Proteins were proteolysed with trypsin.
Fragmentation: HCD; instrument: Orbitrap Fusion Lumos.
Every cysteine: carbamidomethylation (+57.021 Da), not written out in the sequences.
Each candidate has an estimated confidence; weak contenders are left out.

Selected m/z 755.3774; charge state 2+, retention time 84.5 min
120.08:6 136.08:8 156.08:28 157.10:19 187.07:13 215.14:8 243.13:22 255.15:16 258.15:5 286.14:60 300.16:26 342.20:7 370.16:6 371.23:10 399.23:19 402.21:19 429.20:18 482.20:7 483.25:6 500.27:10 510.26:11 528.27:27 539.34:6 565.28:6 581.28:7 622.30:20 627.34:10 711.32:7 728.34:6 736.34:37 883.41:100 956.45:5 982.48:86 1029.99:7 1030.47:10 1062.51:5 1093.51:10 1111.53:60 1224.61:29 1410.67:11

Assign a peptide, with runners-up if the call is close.
VGELEVFNGYFVH (prob. 99%)

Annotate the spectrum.
y1 156.08, y2 255.15, y3 402.21, y4 565.28, y5 622.30, y6 736.34, y7 883.41, y8 982.48, y9 1111.53, y10 1224.61, y12 1410.67, b2 157.10, b3 286.14, b4 399.23, b5 528.27, b6 627.34, y9-H2O 1093.51, b5-H2O 510.26, a3 258.15, a4 371.23, a5 500.27, int GE 187.07, int EL-CO 215.14, int EL 243.13, int GEL 300.16, int LEV 342.20, int GELE 429.20, int FNGY 482.20, imm. F 120.08, imm. Y 136.08